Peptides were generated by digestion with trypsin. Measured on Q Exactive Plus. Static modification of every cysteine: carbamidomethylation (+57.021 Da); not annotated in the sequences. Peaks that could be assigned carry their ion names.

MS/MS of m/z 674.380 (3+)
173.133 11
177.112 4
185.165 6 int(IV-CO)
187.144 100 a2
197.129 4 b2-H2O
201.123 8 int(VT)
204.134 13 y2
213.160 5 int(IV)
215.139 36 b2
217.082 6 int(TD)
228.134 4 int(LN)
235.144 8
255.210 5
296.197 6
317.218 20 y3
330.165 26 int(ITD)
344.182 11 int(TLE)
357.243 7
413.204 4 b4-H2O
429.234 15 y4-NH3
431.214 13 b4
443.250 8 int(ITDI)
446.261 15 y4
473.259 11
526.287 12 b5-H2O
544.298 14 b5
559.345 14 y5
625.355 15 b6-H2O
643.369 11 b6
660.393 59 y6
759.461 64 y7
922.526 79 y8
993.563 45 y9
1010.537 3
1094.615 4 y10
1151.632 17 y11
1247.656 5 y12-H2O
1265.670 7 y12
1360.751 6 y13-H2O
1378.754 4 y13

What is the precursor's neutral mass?
The calculation (m/z − 1.00728) × 3 returns 2020.118 Da.

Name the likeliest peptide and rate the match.
TITDIVLNGTAYVTLEIGK
Match confidence: 98%